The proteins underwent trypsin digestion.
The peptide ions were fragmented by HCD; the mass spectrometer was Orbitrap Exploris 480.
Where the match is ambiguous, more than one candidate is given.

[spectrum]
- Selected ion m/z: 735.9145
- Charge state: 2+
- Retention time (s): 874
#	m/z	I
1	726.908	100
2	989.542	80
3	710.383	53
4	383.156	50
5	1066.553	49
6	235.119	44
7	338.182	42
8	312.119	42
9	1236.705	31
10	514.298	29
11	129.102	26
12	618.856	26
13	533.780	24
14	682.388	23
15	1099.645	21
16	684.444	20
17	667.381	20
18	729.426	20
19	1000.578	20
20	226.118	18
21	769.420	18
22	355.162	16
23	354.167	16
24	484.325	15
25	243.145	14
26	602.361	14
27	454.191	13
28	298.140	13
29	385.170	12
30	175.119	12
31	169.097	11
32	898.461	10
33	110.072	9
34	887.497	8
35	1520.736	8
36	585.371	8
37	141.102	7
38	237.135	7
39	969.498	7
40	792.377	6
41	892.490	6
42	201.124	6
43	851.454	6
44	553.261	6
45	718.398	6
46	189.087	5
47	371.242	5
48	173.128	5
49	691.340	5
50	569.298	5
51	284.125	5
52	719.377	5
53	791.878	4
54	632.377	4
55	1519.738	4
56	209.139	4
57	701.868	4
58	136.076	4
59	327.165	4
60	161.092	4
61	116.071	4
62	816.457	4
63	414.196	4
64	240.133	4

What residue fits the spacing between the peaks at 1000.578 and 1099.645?
Peak-to-peak difference 99.067; matches valine (V), residue mass 99.068.

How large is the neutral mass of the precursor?
Take the m/z, subtract 1.00728, multiply what remains by 2, and you get 1469.814 Da.

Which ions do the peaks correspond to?
175.119: y1; 602.361: y5; 816.457: y7; 887.497: y8; 1000.578: y9; 1099.645: y10; 1236.705: y11; 618.856: y11++; 667.381: y12++; 235.119: b2; 354.167: b3-H2O; 851.454: b8-H2O; 726.908: p-H2O++; 110.072: immonium H

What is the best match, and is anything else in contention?
HPHVLAVDLGKER (0.99)